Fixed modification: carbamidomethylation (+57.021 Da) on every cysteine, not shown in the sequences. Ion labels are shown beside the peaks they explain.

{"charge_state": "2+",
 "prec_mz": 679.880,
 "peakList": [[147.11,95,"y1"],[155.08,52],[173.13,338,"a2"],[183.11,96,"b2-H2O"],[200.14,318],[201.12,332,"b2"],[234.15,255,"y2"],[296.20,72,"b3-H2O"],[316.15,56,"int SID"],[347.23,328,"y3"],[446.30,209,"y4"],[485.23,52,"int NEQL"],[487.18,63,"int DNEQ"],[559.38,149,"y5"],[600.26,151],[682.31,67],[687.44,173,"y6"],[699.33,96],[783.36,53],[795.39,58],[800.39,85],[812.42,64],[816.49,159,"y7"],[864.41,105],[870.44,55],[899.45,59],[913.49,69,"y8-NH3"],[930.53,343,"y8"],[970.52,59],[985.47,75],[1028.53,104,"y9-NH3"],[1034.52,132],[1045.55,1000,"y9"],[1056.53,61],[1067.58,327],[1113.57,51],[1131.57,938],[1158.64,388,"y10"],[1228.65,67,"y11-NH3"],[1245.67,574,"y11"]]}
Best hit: ISIDNEQLVLSK
ID confidence: 99%
Chemical formula: C59H103N15O21; Theoretical neutral mass: 1357.7453 Da; Explained intensity: 64%; Bonds covered: 11 of 11; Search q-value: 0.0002

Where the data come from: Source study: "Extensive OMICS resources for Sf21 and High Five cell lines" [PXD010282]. The study covers Spodoptera frugiperda and Trichoplusia ni. Experimental condition: strain: High Five; material: cells; extract: tryptic peptides, high pH reversed-phase prefractionated; method: MaxQuant Andromeda peak list, HCD FTMS. Proteins were subjected to digestion with trypsin. Fragment peaks have been charge-reduced to 1+ wherever their charge could be determined.